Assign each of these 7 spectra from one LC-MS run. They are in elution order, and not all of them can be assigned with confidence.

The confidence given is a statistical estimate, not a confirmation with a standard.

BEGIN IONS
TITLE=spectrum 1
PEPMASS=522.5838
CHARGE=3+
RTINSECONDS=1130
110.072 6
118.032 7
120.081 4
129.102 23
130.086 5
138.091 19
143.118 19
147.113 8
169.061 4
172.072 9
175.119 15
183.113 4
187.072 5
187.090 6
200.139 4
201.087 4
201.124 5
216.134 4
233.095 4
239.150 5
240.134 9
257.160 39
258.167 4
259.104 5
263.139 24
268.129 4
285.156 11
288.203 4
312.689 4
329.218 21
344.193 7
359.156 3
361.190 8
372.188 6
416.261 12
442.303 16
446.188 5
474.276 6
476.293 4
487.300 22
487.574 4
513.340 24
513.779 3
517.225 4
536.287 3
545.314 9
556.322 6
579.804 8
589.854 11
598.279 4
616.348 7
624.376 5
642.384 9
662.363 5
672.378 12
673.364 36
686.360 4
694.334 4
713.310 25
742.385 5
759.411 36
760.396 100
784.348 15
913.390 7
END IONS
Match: unidentified

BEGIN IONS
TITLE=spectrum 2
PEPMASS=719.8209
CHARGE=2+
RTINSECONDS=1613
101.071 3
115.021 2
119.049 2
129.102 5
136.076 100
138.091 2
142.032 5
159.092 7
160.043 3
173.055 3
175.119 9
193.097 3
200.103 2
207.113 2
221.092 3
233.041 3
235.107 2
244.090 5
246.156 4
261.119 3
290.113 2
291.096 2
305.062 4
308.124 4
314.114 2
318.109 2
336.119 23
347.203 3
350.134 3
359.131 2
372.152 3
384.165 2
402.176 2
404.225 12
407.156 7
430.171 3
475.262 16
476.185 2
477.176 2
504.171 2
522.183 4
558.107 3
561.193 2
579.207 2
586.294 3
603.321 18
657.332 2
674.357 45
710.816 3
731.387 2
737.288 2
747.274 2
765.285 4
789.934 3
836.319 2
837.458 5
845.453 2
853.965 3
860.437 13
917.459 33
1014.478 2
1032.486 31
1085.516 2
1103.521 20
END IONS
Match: DGYADGWAQAGTAR - almost certain
Theoretical neutral mass: 1437.6273 Da
Order not shown by the fragments: D1-G2
Peaks accounted for: 101.071 is Imm-Q, 136.076 is Imm-Y, 159.092 is Imm-W, 173.055 is b2, 175.119 is y1, 193.097 is internal-GY-CO, 200.103 is internal-AQ, 207.113 is internal-YA-CO, 221.092 is internal-GY, 235.107 is internal-YA, 246.156 is y2, 308.124 is a3, 318.109 is b3-H2O, 336.119 is b3, 347.203 is y3, 350.134 is internal-YAD, 404.225 is y4, 407.156 is b4, 430.171 is internal-ADGW, 475.262 is y5, 504.171 is b5-H2O, 522.183 is b5, 561.193 is b6-H2O, 579.207 is b6, 586.294 is y6-NH3, 603.321 is y6, 657.332 is y7-NH3, 674.357 is y7, 710.816 is parent-H2O++, 737.288 is a7, 747.274 is b7-H2O, 765.285 is b7, 836.319 is b8, 860.437 is y8, 917.459 is y9, 1014.478 is y10-H2O, 1032.486 is y10, 1085.516 is y11-H2O, 1103.521 is y11

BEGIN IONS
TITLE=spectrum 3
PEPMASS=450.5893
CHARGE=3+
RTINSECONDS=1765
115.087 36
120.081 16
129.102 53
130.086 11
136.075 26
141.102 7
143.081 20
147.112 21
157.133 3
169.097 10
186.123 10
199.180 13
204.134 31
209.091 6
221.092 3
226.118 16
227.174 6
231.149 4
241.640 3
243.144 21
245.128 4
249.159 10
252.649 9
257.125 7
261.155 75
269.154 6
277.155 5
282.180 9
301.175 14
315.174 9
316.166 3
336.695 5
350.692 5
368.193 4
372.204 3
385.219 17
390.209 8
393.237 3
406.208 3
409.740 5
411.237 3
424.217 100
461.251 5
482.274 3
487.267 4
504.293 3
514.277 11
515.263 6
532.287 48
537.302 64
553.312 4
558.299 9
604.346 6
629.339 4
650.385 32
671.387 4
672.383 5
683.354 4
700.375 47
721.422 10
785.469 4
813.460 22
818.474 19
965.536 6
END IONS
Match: AANKFPAIIYGGK - almost certain
Theoretical neutral mass: 1348.7503 Da
Order not shown by the fragments: none
Peaks accounted for: 115.087 is a2, 120.081 is Imm-F, 129.102 is y1-H2O, 130.086 is y1-NH3, 136.075 is Imm-Y, 141.102 is internal-PA-CO, 143.081 is b2, 147.112 is y1, 169.097 is internal-PA, 186.123 is y2-H2O, 199.180 is internal-II-CO, 204.134 is y2, 221.092 is internal-YG, 227.174 is internal-II, 243.144 is y3-H2O, 245.128 is internal-FP, 249.159 is internal-IY-CO, 257.125 is b3, 261.155 is y3, 269.154 is y5++, 277.155 is internal-IY, 282.180 is internal-PAI, 315.174 is b6++, 316.166 is internal-FPA, 350.692 is b7++, 368.193 is b4-NH3, 385.219 is b4, 390.209 is internal-NKF, 406.208 is y4-H2O, 409.740 is y8++, 424.217 is y4, 461.251 is internal-ANKF, 487.267 is internal-NKFP, 504.293 is a5, 514.277 is b5-H2O, 515.263 is b5-NH3, 532.287 is b5, 537.302 is y5, 604.346 is y11++, 629.339 is b6, 650.385 is y6, 672.383 is a7, 683.354 is b7-NH3, 700.375 is b7, 721.422 is y7, 785.469 is a8, 813.460 is b8, 818.474 is y8, 965.536 is y9

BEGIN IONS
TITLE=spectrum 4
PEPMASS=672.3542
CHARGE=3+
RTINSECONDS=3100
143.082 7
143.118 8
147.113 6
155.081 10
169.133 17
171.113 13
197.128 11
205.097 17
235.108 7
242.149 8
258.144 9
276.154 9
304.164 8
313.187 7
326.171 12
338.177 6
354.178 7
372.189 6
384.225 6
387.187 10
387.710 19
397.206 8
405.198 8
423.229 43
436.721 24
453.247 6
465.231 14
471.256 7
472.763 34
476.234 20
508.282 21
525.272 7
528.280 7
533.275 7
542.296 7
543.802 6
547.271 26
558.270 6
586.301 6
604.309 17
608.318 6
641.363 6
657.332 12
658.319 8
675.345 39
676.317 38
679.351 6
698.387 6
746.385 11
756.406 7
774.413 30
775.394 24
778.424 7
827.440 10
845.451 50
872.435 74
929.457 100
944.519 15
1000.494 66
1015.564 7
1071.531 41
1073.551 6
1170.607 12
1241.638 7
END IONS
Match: FGVSAAAAVAVAAGPVEAAEEK - almost certain
Theoretical neutral mass: 2014.0371 Da
Order not shown by the fragments: F1-G2, S4-A6, P15-V16
Peaks accounted for: 143.082 is internal-AA, 143.118 is internal-AV-CO, 147.113 is y1, 155.081 is internal-GP, 169.133 is internal-PV-CO, 171.113 is internal-AV, 197.128 is internal-PV, 205.097 is b2, 242.149 is internal-AAV, 258.144 is y2-H2O, 276.154 is y2, 304.164 is b3, 313.187 is internal-AAAV, 326.171 is internal-PVE, 387.187 is y3-H2O, 397.206 is internal-PVEA, 405.198 is y3, 436.721 is y8++, 465.231 is y9++, 476.234 is y4, 533.275 is b6, 547.271 is y5, 586.301 is b7-H2O, 604.309 is b7, 657.332 is b8-H2O, 675.345 is b8, 676.317 is y6, 756.406 is b9-H2O, 774.413 is b9, 827.440 is b10-H2O, 845.451 is b10, 872.435 is y8, 929.457 is y9, 944.519 is b11, 1000.494 is y10, 1015.564 is b12, 1071.531 is y11, 1170.607 is y12, 1241.638 is y13

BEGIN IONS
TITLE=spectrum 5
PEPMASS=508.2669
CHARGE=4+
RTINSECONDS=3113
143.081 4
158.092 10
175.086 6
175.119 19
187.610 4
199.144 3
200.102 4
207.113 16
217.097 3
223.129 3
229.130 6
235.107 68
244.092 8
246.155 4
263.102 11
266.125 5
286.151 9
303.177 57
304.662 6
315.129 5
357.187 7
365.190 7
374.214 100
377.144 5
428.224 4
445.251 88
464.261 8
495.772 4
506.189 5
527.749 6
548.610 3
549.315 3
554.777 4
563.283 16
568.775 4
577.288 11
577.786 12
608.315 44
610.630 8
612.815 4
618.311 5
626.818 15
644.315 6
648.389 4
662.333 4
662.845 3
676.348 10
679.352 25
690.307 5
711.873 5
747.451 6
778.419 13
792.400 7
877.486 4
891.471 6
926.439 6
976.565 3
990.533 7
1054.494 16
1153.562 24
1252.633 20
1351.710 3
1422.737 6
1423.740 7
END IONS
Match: DFNEALVHQVVVAYAAGAR - almost certain
Theoretical neutral mass: 2029.0381 Da
Order not shown by the fragments: D1-F2, A5-L6, V7-H8
Peaks accounted for: 143.081 is internal-AA, 158.092 is y1-NH3, 175.119 is y1, 187.610 is y4++, 199.144 is internal-VV, 200.102 is internal-AAG, 223.129 is y5++, 229.130 is y2-NH3, 235.107 is a2, 244.092 is internal-NE, 246.155 is y2, 263.102 is b2, 266.125 is internal-HQ, 286.151 is y3-NH3, 303.177 is y3, 304.662 is y6++, 315.129 is internal-NEA, 357.187 is y4-NH3, 365.190 is internal-VHQ, 374.214 is y4, 377.144 is b3, 428.224 is y5-NH3, 445.251 is y5, 464.261 is internal-VHQV, 506.189 is b4, 527.749 is b9++, 568.775 is b10-NH3++, 577.288 is b10++, 577.786 is b10++ isotope, 608.315 is y6, 618.311 is b11-NH3++, 626.818 is b11++, 662.333 is y7-NH3, 676.348 is b12++, 679.352 is y7, 690.307 is b6, 711.873 is b13++, 778.419 is y8, 877.486 is y9, 926.439 is b8, 976.565 is y10, 1054.494 is b9, 1153.562 is b10, 1252.633 is b11, 1351.710 is b12, 1422.737 is b13, 1423.740 is b13 isotope

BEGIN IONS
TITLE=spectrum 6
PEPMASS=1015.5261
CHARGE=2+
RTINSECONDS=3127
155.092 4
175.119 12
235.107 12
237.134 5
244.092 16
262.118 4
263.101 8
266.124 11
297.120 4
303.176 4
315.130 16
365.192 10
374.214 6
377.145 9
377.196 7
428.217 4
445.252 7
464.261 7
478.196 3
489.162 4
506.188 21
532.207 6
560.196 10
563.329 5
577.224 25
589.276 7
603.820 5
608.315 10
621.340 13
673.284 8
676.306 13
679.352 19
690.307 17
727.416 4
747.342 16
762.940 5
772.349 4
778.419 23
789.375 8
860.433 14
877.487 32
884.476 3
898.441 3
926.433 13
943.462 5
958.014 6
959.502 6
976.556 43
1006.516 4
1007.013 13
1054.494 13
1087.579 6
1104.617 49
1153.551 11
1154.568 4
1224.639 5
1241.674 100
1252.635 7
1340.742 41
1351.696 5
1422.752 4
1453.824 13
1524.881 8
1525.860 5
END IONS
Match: DFNEALVHQVVVAYAAGAR - almost certain
Theoretical neutral mass: 2029.0381 Da
Order not shown by the fragments: G17-A18
Peaks accounted for: 175.119 is y1, 235.107 is a2, 237.134 is internal-VH, 244.092 is internal-NE, 262.118 is internal-FN, 263.101 is b2, 266.124 is internal-HQ, 297.120 is internal-NEA-H2O, 303.176 is y3, 315.130 is internal-NEA, 365.192 is internal-VHQ, 374.214 is y4, 377.145 is b3, 428.217 is internal-NEAL, 445.252 is y5, 464.261 is internal-VHQV, 478.196 is a4, 489.162 is b4-NH3, 506.188 is b4, 560.196 is b5-NH3, 577.224 is b5, 608.315 is y6, 621.340 is y12++, 673.284 is b6-NH3, 679.352 is y7, 690.307 is b6, 727.416 is y14++, 762.940 is y15++, 772.349 is b7-NH3, 778.419 is y8, 789.375 is b7, 877.487 is y9, 884.476 is y17++, 898.441 is a8, 926.433 is b8, 958.014 is y18++, 976.556 is y10, 1006.516 is parent-H2O++, 1007.013 is parent-NH3++, 1054.494 is b9, 1087.579 is y11-NH3, 1104.617 is y11, 1224.639 is y12-NH3, 1241.674 is y12, 1252.635 is b11, 1340.742 is y13, 1351.696 is b12, 1453.824 is y14

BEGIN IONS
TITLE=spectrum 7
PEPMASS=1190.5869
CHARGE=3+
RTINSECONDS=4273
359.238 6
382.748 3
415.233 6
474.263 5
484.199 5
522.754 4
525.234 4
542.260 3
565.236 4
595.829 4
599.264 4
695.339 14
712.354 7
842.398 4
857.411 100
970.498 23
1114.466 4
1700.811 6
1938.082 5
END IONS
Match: EANNLGIPVFAIVDTNSDPDGVDFVIPGNDDAIR - about even; else EANNLGIPVFAVVDTNSDPDGVDFIIPGNDDAIR - less likely
The fragments do not clearly separate these candidates.
Peaks accounted for for the leading candidate: 359.238 is y3, 415.233 is internal-PVFA, 474.263 is y4, 484.199 is internal-PDGVD, 525.234 is b5-NH3, 542.260 is b5, 695.339 is b7-NH3, 712.354 is b7, 857.411 is y8, 970.498 is y9

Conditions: Sample details: method: data-dependent acquisition. Digestion: trypsin. MS2 fragmentation method: HCD.